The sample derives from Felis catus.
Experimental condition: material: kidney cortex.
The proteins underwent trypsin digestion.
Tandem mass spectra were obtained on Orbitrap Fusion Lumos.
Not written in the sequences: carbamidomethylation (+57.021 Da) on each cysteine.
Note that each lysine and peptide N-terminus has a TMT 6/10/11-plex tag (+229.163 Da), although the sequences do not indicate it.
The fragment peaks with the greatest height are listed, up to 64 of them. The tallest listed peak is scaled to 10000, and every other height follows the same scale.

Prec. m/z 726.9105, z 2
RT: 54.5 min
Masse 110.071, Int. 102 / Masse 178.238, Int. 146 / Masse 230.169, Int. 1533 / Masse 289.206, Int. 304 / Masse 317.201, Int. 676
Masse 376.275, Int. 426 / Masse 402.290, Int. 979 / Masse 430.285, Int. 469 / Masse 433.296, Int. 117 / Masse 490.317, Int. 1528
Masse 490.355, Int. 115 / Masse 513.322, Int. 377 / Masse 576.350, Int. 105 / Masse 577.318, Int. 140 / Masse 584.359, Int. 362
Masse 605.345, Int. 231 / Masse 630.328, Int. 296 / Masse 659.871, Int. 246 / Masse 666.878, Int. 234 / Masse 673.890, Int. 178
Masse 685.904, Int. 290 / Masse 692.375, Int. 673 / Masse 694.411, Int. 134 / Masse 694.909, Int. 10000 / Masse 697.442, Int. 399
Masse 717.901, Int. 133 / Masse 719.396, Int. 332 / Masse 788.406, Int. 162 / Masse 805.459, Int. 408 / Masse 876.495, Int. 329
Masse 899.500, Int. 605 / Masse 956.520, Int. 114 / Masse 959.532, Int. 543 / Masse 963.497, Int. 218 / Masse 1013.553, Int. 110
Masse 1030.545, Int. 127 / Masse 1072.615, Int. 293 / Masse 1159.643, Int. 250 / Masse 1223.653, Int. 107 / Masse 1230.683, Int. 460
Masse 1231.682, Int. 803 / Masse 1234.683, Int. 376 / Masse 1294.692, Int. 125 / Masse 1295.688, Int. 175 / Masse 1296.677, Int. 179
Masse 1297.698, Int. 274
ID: SIM[+15.9949]ALSDGGK (0.99)
Molecular formula: C56[13C]8H111N13[15N]2O20S | Calculated monoisotopic mass: 1451.8060 Da | Matched intensity: 80% | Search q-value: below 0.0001 | Protein: Calbindin (CALB1, A0ABI7YP69) | Location: 247-256 | Taxon: Felis catus
Assigned peaks: {"y1 +K": 376.275, "y2 +G": 433.296, "y3 +G": 490.317, "y4 +D": 605.345, "y5 +S": 692.375, "y6 +L": 805.459, "y7 +A": 876.495, "b1 +S": 317.201, "b2 +I": 430.285, "b3 +M[+15.9949]": 577.318, "b7": 963.497, "y8-CH4SO": 959.532, "y9-CH4SO": 1072.615, "b3-CH4SO": 513.322, "b4-CH4SO": 584.359, "b5-CH4SO": 697.442, "b7-CH4SO": 899.500, "b8-CH4SO": 956.520, "a1": 289.206, "a2": 402.290, "p-CH4SO 2+": 694.909, "p-H2O 2+": 717.901, "intact tag": 230.169}